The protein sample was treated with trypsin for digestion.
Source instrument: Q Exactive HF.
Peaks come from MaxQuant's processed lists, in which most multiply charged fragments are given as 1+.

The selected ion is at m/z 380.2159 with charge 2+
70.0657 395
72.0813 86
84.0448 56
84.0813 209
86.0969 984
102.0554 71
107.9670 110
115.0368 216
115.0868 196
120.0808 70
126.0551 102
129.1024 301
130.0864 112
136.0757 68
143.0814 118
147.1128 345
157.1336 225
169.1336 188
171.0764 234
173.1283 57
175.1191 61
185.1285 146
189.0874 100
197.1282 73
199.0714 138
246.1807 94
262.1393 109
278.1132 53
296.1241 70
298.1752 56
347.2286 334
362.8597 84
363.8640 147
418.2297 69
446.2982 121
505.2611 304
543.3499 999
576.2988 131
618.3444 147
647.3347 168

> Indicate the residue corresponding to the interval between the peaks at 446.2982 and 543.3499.
The spacing comes out at 97.0517. That corresponds to proline (P), residue mass 97.0528.

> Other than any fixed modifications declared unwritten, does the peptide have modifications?
Modifications to report: none.

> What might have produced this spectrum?
#1 ESPVTVK (confidence 99%)

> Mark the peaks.
147.1128 = y1 | 246.1807 = y2 | 347.2286 = y3 | 446.2982 = y4 | 543.3499 = y5 | 129.1024 = y1-H2O | 130.0864 = y1-NH3 | 199.0714 = b2-H2O | 296.1241 = b3-H2O | 102.0554 = a1 | 189.0874 = a2 | 298.1752 = internal PVT | 70.0657 = imm(P) | 72.0813 = imm(V) | 84.0448 = imm(E-H2O) | 84.0813 = imm(K-NH3)

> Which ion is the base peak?
m/z 543.3499: y5, the last 5 residues (PVTVK), charge 1+.